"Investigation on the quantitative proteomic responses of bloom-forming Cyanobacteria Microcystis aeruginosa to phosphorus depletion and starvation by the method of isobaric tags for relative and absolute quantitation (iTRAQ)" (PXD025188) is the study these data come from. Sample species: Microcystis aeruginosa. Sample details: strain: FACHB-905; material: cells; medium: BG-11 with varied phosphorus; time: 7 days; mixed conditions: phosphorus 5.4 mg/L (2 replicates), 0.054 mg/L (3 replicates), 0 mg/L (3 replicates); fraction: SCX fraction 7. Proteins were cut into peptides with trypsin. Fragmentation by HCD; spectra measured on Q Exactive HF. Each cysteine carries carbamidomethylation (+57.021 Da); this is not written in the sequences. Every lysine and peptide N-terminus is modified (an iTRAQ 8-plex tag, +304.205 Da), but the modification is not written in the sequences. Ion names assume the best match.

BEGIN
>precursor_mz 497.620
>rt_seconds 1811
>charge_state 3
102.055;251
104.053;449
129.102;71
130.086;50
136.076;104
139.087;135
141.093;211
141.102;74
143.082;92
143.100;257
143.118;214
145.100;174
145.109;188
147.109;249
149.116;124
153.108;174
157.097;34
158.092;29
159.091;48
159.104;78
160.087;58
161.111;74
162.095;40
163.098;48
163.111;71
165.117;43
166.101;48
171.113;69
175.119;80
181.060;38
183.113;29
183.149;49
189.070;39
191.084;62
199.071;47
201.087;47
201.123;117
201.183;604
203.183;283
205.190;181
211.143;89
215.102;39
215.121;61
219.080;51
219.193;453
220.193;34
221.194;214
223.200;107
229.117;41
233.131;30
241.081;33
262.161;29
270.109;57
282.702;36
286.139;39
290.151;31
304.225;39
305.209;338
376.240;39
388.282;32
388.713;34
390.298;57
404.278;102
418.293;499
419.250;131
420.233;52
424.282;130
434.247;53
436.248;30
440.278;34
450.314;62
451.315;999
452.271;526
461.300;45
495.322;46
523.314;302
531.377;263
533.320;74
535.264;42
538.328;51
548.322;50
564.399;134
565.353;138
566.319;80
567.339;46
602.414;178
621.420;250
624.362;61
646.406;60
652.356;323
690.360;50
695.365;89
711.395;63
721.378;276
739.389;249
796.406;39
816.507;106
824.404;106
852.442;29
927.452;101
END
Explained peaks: 451.32 [y1 +K] | 564.40 [y2 +L] | 282.70 [y2(2+)] | 621.42 [y3 +G] | 523.31 [b2 +FA] | 652.36 [b3 +E] | 739.39 [b4 +S] | 927.45 [b6 +MG] | 721.38 [b4-H2O] | 424.28 [a1] | 495.32 [a2] | 624.36 [a3] | 711.40 [a4] | 102.06 [imm E] | 104.05 [imm M] | 305.21 [whole tag]
Possible sequences:
  FAESMGLK [very strong]
Calculated mass: 1489.8424 Da; Share of listed intensity explained: 31%; Backbone bonds with an ion: 6 of 7; From protein: Acetolactate synthase (ilvB, B0JPB2); Taxon: Microcystis aeruginosa; Measured neutral mass: 1489.838 Da